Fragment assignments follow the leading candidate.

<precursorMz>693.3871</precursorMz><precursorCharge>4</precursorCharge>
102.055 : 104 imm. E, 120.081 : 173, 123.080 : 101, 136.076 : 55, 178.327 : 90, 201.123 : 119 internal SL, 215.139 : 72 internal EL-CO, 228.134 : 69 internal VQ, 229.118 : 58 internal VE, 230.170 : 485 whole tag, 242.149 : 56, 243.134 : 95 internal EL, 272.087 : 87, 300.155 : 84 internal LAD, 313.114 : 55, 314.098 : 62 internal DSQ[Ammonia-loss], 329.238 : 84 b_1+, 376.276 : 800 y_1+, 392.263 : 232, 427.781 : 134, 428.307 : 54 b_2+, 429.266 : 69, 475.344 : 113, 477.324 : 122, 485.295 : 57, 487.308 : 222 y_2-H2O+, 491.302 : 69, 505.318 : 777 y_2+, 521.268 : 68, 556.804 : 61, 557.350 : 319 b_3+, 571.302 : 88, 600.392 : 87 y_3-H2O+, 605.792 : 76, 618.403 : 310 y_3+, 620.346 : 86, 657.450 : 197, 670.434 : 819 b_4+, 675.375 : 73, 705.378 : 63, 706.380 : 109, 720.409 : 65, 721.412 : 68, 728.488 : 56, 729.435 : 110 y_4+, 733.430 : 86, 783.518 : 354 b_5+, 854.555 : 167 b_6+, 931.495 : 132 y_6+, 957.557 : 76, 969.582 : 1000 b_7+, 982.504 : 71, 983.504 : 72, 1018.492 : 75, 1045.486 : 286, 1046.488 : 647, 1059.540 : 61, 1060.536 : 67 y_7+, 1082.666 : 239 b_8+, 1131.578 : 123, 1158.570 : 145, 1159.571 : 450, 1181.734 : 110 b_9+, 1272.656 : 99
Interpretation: [TMT6plex]-VVELLADIVQNSSLEDSQ[Ammonia-loss]IEK[TMT6plex] 70%
Measured neutral mass: 2769.519 Da

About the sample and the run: The sample was sourced from Mus musculus. Recorded for this sample: strain: C57BL/6J; material: quadriceps muscle; extract: TiO2 phosphopeptide enrichment (acetyl-lysine flow-through); sex: male; mixed groups: young, aged, aged + Corylin, pooled reference. The proteins were cleaved with trypsin. Instrument of acquisition: Orbitrap Fusion Lumos.